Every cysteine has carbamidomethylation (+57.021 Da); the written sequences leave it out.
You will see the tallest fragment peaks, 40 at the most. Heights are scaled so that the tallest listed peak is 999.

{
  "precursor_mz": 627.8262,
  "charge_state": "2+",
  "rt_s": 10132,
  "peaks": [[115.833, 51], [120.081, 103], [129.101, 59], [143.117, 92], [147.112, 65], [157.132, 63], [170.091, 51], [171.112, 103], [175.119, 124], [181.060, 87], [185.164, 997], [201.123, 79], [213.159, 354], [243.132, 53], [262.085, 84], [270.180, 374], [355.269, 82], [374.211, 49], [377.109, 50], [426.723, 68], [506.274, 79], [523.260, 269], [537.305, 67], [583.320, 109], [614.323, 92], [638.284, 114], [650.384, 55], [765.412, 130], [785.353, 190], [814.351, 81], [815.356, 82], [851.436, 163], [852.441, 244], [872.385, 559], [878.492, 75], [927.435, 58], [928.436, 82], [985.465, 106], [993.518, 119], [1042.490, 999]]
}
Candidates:
  VIGLSFDYGQR: firm, 99%
Mods: none
Molecular formula: C57H87N15O17
Mass error: -2.1 ppm
Backbone bonds with an ion: 7 of 10
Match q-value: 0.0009
Neutral mass: 1253.638 Da
Labelled peaks:
y1	175.119
y4	523.260
y5	638.284
y6	785.353
y7	872.385
y8	985.465
y9	1042.490
b2	213.159
b3	270.180
a2	185.164
internal IG-28	143.117
internal IG	171.112
internal LS	201.123
imm. F	120.081

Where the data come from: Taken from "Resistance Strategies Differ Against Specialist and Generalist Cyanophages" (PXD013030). Sample conditions: organism: Synechococcus; treatment: cyanophage infection. Digestion protease: trypsin. Precursors were fragmented using HCD; instrument: Q Exactive.